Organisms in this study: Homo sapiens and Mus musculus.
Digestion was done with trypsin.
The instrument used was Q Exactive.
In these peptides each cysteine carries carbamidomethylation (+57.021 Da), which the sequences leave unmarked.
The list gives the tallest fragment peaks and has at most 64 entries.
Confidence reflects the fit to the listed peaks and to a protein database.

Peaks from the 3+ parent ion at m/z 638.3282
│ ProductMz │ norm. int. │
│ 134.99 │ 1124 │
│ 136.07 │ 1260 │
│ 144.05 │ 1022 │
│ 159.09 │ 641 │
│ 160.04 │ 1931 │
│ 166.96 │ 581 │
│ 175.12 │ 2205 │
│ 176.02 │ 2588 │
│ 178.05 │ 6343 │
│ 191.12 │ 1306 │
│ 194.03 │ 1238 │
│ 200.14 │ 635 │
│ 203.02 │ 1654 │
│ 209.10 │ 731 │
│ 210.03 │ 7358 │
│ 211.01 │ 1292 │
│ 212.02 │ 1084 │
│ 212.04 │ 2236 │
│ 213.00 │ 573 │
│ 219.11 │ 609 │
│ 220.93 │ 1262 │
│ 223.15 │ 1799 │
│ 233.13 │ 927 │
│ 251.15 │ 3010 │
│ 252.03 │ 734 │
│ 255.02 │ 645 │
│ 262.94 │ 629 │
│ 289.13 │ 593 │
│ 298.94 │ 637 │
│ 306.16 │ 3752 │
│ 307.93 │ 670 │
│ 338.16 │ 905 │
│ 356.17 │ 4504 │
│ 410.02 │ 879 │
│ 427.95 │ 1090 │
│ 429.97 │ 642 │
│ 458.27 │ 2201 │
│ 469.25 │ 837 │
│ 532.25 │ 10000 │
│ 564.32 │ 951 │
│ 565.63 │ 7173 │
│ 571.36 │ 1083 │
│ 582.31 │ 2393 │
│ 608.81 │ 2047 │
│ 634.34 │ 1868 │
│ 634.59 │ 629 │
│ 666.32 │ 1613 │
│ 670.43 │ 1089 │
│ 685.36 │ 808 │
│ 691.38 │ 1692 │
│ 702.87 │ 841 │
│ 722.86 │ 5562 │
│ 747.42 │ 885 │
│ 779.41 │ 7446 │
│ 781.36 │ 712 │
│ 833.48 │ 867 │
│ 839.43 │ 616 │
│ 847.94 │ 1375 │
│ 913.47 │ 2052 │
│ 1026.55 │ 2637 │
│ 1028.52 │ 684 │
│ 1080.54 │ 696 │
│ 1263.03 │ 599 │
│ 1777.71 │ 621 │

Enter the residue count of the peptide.
Peptide length = 16 residues.

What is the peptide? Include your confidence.
1. FAHLLDQVSRVDPEMR (near certain)

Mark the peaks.
175.12 y1, 191.12 a2, 219.11 b2, 289.13 y2-17, 306.16 y2, 338.16 b3-18, 356.17 b3, 469.25 b4, 532.25 y4, 565.63 y14^3, 608.81 y10^2, 666.32 y11^2, 722.86 y12^2, 779.41 y13^2, 839.43 y14-17^2, 847.94 y14^2